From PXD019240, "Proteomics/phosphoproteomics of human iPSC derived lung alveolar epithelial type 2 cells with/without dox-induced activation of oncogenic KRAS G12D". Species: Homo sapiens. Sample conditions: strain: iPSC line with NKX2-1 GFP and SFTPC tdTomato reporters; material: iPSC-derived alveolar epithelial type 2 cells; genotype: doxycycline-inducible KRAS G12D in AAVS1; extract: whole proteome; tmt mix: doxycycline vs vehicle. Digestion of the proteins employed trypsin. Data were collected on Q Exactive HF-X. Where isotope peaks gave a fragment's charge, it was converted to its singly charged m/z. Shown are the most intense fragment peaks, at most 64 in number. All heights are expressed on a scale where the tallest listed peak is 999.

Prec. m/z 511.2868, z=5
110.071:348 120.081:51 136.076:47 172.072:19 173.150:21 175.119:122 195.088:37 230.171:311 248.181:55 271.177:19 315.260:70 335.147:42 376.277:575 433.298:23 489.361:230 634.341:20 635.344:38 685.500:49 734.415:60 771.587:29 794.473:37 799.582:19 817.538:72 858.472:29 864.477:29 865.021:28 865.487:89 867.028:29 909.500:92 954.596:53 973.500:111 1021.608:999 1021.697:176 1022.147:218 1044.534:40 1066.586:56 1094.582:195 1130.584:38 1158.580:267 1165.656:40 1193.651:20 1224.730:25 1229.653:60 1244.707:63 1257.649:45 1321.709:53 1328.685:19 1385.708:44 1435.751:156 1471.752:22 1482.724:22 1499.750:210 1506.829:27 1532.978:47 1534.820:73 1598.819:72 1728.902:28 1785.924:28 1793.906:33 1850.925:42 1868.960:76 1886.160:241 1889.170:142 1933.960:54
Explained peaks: 376.277 (y1 +K(tmt)), 489.361 (y2 +L), 817.538 (y6), 954.596 (y7 +H), 1224.730 (y10 +GNV), 858.472 (b5), 973.500 (b6 +D), 1044.534 (b7 +A), 1158.580 (b8 +N), 1257.649 (b9 +V), 1328.685 (b10 +A), 1385.708 (b11 +G), 1499.750 (b12 +N), 1598.819 (b13 +V), 794.473 (b5-CH4SO), 909.500 (b6-CH4SO), 1094.582 (b8-CH4SO), 1193.651 (b9-CH4SO), 1321.709 (b11-CH4SO), 1435.751 (b12-CH4SO), 1482.724 (b12-NH3), 1534.820 (b13-CH4SO), 1728.902 (b15-CH4SO), 1785.924 (b16-CH4SO), 1933.960 (b17-NH3), 315.260 (a1), 1130.584 (a8), 1229.653 (a9), 1471.752 (a12), 110.071 (imm(H)), 230.171 (intact tag)
Best candidate: (tmt)-IM(ox)RPDDANVAGNVHGGTILK(tmt)
Conf.: 0.99
Other contenders: none close
Chemical formula: C104[13C]8H188N30[15N]2O33S; Calculated mass: 2551.3946 Da; Bonds covered: 12 of 19; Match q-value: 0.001; Taxon: Homo sapiens; Neutral mass: 2551.398 Da; Order not shown by the fragments: I1-D5, G15-I18